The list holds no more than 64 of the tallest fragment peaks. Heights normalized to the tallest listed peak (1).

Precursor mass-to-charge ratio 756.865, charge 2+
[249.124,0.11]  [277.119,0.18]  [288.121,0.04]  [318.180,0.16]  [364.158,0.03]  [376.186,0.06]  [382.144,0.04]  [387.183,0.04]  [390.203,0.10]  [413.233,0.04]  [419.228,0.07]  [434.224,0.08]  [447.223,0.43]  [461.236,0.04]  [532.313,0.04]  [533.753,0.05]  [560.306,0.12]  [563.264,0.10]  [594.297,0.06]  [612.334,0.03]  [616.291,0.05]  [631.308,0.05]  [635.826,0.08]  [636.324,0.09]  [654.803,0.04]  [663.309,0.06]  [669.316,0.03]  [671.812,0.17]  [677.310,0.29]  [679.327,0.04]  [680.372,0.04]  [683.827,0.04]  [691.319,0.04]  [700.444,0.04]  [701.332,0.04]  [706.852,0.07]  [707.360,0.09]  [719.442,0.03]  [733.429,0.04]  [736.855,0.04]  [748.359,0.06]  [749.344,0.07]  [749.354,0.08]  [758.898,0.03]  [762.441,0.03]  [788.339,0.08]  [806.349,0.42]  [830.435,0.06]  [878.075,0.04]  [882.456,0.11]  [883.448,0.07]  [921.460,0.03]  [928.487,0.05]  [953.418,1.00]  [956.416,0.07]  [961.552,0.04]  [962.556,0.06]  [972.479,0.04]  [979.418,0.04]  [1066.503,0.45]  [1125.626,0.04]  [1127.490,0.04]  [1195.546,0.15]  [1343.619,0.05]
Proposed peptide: AVFEIFENETDAK
Confidence: 0.99
PTMs: none | From protein: Phosphate transport regulator related to PhoU (BB050_00069, A0A1G5DR99) | Residues whose order the peaks leave open: A1-V2, T10-K13
Fragment matches:
[249.124,0.11] [internal-FE-CO]  [277.119,0.18] [internal-FE]  [288.121,0.04] [internal-TDA]  [318.180,0.16] [b3]  [364.158,0.03] [unassigned]  [376.186,0.06] [internal-VFE]  [382.144,0.04] [unassigned]  [387.183,0.04] [unassigned]  [390.203,0.10] [internal-FEI]  [413.233,0.04] [unassigned]  [419.228,0.07] [a4]  [434.224,0.08] [y4]  [447.223,0.43] [b4]  [461.236,0.04] [unassigned]  [532.313,0.04] [a5]  [533.753,0.05] [y9++]  [560.306,0.12] [b5]  [563.264,0.10] [y5]  [594.297,0.06] [unassigned]  [612.334,0.03] [unassigned]  [616.291,0.05] [unassigned]  [631.308,0.05] [unassigned]  [635.826,0.08] [unassigned]  [636.324,0.09] [unassigned]  [654.803,0.04] [unassigned]  [663.309,0.06] [unassigned]  [669.316,0.03] [unassigned]  [671.812,0.17] [y11++]  [677.310,0.29] [y6]  [679.327,0.04] [unassigned]  [680.372,0.04] [unassigned]  [683.827,0.04] [unassigned]  [691.319,0.04] [unassigned]  [700.444,0.04] [unassigned]  [701.332,0.04] [unassigned]  [706.852,0.07] [unassigned]  [707.360,0.09] [unassigned]  [719.442,0.03] [unassigned]  [733.429,0.04] [unassigned]  [736.855,0.04] [unassigned]  [748.359,0.06] [unassigned]  [749.344,0.07] [unassigned]  [749.354,0.08] [unassigned]  [758.898,0.03] [unassigned]  [762.441,0.03] [unassigned]  [788.339,0.08] [y7-H2O]  [806.349,0.42] [y7]  [830.435,0.06] [unassigned]  [878.075,0.04] [unassigned]  [882.456,0.11] [unassigned]  [883.448,0.07] [unassigned]  [921.460,0.03] [unassigned]  [928.487,0.05] [unassigned]  [953.418,1.00] [y8]  [956.416,0.07] [unassigned]  [961.552,0.04] [unassigned]  [962.556,0.06] [unassigned]  [972.479,0.04] [unassigned]  [979.418,0.04] [unassigned]  [1066.503,0.45] [y9]  [1125.626,0.04] [unassigned]  [1127.490,0.04] [unassigned]  [1195.546,0.15] [y10]  [1343.619,0.05] [unassigned]

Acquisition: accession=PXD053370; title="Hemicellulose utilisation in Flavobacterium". The sample was obtained from Flavobacterium sp. F52. Sample conditions: material: whole cells; medium: minimal A medium with glucose. Peptides were produced with trypsin as the protease. MS instrument: Orbitrap Fusion.